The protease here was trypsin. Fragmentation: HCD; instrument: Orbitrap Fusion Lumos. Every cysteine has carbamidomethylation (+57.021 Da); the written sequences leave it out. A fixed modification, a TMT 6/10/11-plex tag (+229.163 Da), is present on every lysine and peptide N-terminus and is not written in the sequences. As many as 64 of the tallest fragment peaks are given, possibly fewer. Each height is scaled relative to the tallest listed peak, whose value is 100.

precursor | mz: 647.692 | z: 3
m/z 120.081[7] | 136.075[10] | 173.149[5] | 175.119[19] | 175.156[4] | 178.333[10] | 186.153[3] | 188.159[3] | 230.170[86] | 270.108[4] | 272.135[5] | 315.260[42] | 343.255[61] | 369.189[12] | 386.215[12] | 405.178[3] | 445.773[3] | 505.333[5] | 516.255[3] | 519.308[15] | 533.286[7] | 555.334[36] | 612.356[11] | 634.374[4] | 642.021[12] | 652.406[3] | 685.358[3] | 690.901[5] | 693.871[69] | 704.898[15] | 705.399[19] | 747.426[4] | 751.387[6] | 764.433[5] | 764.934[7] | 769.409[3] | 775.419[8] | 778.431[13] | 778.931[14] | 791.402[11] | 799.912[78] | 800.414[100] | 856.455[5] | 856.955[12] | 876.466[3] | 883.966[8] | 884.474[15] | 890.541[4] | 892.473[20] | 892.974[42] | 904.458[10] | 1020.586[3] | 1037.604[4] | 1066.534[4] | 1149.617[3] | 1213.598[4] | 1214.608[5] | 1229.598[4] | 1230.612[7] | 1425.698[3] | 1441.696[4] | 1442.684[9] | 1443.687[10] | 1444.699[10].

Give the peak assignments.
175.119 (y1), 386.215 (y3), 533.286 (y4), 890.541 (y5), 445.773 (y5 2+), 1037.604 (y6), 519.308 (y6 2+), 693.871 (y9 2+), 751.387 (y10 2+), 799.912 (y11 2+), 343.255 (b1), 555.334 (b3), 612.356 (b4), 775.419 (b5), 904.458 (b6), 704.898 (b8 2+), 778.431 (b9 2+), 272.135 (y2-NH3), 369.189 (y3-NH3), 516.255 (y4-NH3), 1020.586 (y6-NH3), 1149.617 (y7-NH3), 685.358 (y9-NH3 2+), 791.402 (y11-NH3 2+), 315.260 (a1), 747.426 (a5), 876.466 (a6), 642.021 (precursor-NH3 3+), 270.108 (internal PDG), 505.333 (internal FK), 634.374 (internal EFK), 652.406 (internal FKF), 120.081 (immonium F), 136.075 (immonium Y), 230.170 (tag ion), 705.399 (b8 2+ 13C), 778.931 (b9 2+ 13C), 800.414 (y11 2+ 13C)

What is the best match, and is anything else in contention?
LPDGYEFKFPNR
Conf.: high, 99%

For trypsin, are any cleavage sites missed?
1 altogether: after K8.

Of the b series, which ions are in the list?
b1, b3, b4, b5, b6, b8 and b9.

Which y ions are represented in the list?
y1, y3, y4, y5, y6, y9, y10 and y11.